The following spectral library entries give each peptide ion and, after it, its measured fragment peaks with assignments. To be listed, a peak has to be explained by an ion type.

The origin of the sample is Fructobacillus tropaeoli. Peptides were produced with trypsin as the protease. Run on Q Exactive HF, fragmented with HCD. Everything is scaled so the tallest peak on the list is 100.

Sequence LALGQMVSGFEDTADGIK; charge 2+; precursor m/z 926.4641
86.0970 / 100 "imm L/I"; 185.1283 / 54 "b2"
299.1717 / 28 "LGQ internal"; 186.0874 / 24 "GQ internal"
157.1337 / 18 "a2"; 317.2177 / 18 "y3"
101.0714 / 16 "imm Q"; 147.1128 / 15 "y1"
317.1277 / 14 "GQM internal"; 72.0815 / 14 "imm V"
370.2090 / 10 "ALGQ internal"; 120.0812 / 10 "imm F"
298.2126 / 8 "b3"; 483.2928 / 8 "b5"
604.3260 / 7 "y6"; 432.2444 / 7 "y4"
430.2119 / 7 "LGQM internal"; 130.0862 / 7 "y1-NH3"
129.1025 / 7 "y1-H2O"; 242.1496 / 6 "ALG internal"
84.0453 / 5 "imm E-H2O"; 171.1137 / 5 "LG internal"
503.2834 / 5 "y5"; 614.3310 / 5 "b6"
466.2692 / 5 "b5-NH3"; 84.0813 / 5 "imm K-NH3"
260.1061 / 4 "QM internal"; 416.1969 / 4 "GQMV internal"
Chance of being right: 99%

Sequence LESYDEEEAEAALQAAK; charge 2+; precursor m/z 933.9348
243.1337 / 100 "b2"; 86.0969 / 88 "imm L/I"
215.1379 / 51 "a2"; 417.2482 / 36 "y4"
223.1071 / 34 "SY-CO internal"; 136.0755 / 29 "imm Y"
289.1868 / 29 "y3"; 330.1653 / 28 "b3"
312.1540 / 24 "b3-H2O"; 530.3298 / 24 "y5"
147.1122 / 22 "y1"; 366.1292 / 21 "SYD internal"
218.1505 / 19 "y2"; 601.3660 / 18 "y6"
672.3976 / 17 "y7"; 251.1012 / 14 "SY internal"
400.2169 / 13 "y4-NH3"; 259.0917 / 13 "EE internal"
102.0554 / 11 "imm E"; 245.0782 / 11 "DE internal"
129.1024 / 10 "y1-H2O"; 217.0809 / 8 "ES internal"
Chance of being right: 99%